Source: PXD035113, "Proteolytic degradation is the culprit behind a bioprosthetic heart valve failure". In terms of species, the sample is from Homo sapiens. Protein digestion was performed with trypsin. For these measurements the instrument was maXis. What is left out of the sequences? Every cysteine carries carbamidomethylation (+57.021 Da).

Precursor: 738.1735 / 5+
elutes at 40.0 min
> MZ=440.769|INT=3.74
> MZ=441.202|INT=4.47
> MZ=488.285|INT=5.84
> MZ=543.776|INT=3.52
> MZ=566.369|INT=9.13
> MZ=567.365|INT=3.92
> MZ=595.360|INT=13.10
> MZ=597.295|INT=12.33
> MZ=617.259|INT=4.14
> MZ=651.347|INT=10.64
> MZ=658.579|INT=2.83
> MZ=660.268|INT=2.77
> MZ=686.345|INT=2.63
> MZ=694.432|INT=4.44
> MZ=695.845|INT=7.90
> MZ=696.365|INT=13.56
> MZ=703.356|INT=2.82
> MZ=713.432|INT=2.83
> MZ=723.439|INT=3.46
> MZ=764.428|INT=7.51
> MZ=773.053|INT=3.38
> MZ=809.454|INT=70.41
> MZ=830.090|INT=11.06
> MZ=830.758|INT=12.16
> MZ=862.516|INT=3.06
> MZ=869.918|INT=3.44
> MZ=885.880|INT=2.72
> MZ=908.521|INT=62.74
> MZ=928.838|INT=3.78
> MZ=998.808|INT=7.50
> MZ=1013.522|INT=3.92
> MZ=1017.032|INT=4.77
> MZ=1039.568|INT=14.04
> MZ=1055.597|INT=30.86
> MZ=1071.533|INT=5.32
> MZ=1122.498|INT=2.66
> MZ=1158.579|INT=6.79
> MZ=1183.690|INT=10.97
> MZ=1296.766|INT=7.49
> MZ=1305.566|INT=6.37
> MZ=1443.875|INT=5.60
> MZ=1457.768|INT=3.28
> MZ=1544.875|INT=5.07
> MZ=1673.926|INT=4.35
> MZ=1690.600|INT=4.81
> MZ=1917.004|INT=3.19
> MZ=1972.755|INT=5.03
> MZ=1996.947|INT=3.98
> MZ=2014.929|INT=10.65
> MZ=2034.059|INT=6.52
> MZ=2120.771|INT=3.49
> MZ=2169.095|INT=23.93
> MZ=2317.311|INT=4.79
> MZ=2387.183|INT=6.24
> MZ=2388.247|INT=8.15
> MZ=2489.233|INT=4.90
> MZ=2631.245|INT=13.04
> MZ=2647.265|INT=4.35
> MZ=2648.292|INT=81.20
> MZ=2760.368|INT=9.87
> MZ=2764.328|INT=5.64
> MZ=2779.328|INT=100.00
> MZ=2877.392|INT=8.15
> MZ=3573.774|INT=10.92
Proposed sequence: LVRPEVDVMCTAFHDNEETFLKKYLYEIAR
Conf.: 0.99
Modifications: only the fixed ones
Formula: C166H256N42O49S2
Theoretical neutral mass: 3685.8273 Da
Error: +1.0 ppm
Cleavages seen: 21 of 29
Protein: Albumin (ALB, P02768)
Residues: 139-168
Neutral mass: 3685.831 Da
Annotation: 488.285: y4 | 651.347: y5 | 764.428: y6 | 1055.597: y8 | 1183.690: y9 | 1296.766: y10 | 1544.875: y12 | 1673.926: y13 | 1917.004: y15 | 2169.095: y17 | 1158.579: y18^2 | 2387.183: y19 | 830.090: y20^3 | 2648.292: y21 | 2779.328: y22 | 3573.774: y29 | 595.360: b5 | 694.432: b6 | 809.454: b7 | 908.521: b8 | 1039.568: b9 | 686.345: b12^2 | 1122.498: b19^2 | 2760.368: b23 | 2631.245: y21-17 | 567.365: a5 | 441.202: internal PEVD